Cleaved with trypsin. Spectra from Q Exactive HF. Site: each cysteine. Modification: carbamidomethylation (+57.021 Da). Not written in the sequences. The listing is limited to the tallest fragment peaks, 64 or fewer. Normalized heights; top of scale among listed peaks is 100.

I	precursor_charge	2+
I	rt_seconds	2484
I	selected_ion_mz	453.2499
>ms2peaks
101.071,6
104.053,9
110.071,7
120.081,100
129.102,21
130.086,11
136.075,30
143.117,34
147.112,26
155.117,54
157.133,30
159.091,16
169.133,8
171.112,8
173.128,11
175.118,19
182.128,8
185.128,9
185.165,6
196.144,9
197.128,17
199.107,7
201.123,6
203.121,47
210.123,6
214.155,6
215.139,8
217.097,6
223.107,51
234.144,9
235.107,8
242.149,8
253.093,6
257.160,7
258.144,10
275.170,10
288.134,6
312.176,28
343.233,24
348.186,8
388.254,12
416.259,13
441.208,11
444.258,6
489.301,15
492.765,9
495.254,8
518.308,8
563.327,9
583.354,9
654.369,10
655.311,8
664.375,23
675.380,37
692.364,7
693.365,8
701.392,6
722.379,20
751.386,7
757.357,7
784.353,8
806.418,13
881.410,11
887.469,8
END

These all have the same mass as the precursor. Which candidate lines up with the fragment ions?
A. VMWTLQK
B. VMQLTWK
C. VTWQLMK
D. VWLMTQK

Choice A (VMWTLQK).

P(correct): 0.99
Assigned peaks: 101.071 = Q immonium; 104.053 = M immonium; 129.102 = y_1-H2O; 130.086 = y_1-NH3; 147.112 = y_1; 159.091 = W immonium; 203.121 = a_2; 257.160 = y_2-H2O; 258.144 = y_2-NH3; 275.170 = y_2; 388.254 = y_3; 489.301 = y_4; 675.380 = y_5; 806.418 = y_6